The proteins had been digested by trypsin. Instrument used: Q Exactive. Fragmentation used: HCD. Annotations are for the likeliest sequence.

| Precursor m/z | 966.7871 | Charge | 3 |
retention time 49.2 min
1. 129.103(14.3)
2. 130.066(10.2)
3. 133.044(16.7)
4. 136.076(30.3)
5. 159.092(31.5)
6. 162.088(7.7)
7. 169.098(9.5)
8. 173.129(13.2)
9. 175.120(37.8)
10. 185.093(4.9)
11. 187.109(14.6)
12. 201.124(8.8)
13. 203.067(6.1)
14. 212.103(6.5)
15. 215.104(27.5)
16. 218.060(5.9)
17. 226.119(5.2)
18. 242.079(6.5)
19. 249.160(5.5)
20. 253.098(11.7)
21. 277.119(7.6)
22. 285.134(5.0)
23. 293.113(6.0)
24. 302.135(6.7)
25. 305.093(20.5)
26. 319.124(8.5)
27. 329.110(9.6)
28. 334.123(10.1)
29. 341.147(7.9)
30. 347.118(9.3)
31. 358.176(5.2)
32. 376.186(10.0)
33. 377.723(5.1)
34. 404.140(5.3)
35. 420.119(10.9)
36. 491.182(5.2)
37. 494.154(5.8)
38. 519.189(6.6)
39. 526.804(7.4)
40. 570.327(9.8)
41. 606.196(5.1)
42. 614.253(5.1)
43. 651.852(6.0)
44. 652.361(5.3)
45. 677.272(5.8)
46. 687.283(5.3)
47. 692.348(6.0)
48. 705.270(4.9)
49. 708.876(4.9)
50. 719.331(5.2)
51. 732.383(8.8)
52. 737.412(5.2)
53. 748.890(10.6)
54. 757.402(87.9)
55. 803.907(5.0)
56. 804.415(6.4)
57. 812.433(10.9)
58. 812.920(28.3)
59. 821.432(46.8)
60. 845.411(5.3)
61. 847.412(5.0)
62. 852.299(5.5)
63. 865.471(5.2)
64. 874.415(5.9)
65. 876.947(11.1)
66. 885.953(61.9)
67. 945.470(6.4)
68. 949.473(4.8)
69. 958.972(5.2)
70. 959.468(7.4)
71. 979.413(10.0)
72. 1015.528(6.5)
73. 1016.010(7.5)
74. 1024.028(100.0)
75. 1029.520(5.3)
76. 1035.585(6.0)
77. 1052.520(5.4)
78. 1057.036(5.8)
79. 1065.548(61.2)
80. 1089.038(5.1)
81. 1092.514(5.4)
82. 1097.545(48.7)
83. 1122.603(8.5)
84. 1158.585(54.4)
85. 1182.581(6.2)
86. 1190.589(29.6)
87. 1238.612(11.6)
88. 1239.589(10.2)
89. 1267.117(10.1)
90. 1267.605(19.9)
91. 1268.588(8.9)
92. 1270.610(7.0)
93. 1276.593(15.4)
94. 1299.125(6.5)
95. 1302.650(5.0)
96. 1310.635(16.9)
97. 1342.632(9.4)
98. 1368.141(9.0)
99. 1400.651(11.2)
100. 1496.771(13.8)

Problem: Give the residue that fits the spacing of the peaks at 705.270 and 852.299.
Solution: The gap is 147.029, which matches methionine (M) with oxidation, residue mass 147.035.

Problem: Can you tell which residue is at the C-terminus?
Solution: It is arginine (R).

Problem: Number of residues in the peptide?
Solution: Its length is 23 residues.

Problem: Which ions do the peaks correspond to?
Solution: 133.044 (Imm-C(cam)) | 136.076 (Imm-Y) | 159.092 (Imm-W) | 175.120 (y1) | 187.109 (a2) | 203.067 (internal DS) | 212.103 (internal PN) | 215.104 (b2) | 218.060 (internal GC(+57.02)) | 226.119 (internal QP) | 293.113 (internal YE) | 302.135 (b3) | 305.093 (internal SGC(+57.02)) | 319.124 (internal C(+57.02)W-CO) | 334.123 (internal WM(+15.99)) | 341.147 (b4-H2O) | 347.118 (internal C(+57.02)W) | 377.723 (y5++) | 404.140 (internal GC(+57.02)W) | 420.119 (internal DSGC(+57.02)) | 494.154 (internal C(+57.02)WM(+15.99)) | 519.189 (b5) | 526.804 (y8++) | 570.327 (y9++) | 651.852 (y10++) | 677.272 (a6) | 705.270 (b6) | 708.876 (y11++) | 737.412 (y5-NH3) | 748.890 (y12-NH3++) | 757.402 (y12++) | 812.433 (y13-H2O++) | 812.920 (y13-NH3++) | 821.432 (y13++) | 852.299 (b7) | 865.471 (y6-NH3) | 876.947 (y14-H2O++) | 885.953 (y14++) | 958.972 (y15-NH3++) | 959.468 (y15-NH3++ isotope) | 1024.028 (y16++) | 1035.585 (y8-NH3) | 1065.548 (y17-CH4SO++) | 1089.038 (y17-NH3++) | 1097.545 (y17++) | 1122.603 (y9-NH3) | 1158.585 (y18-CH4SO++) | 1190.589 (y18++) | 1267.117 (y20-CH4SO++) | 1270.610 (y19++) | 1299.125 (y20++) | 1310.635 (y21-CH4SO++) | 1342.632 (y21++) | 1496.771 (y12-NH3)

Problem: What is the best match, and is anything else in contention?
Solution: VDSGC(+57.02)WM(+15.99)LYEQPNYSGLQYFLRR (confidence 99%)

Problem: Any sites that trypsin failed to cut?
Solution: The missed-cleavage count is 1, with no cut after R22.

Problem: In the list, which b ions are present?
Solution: b2, b3, b5, b6 and b7.

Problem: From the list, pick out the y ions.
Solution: y1, y5, y8, y9, y10, y11, y12, y13, y14, y16, y17, y18, y19, y20 and y21.

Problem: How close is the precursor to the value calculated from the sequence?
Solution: Against the calculated m/z of 966.7828, the error is +4.5 ppm.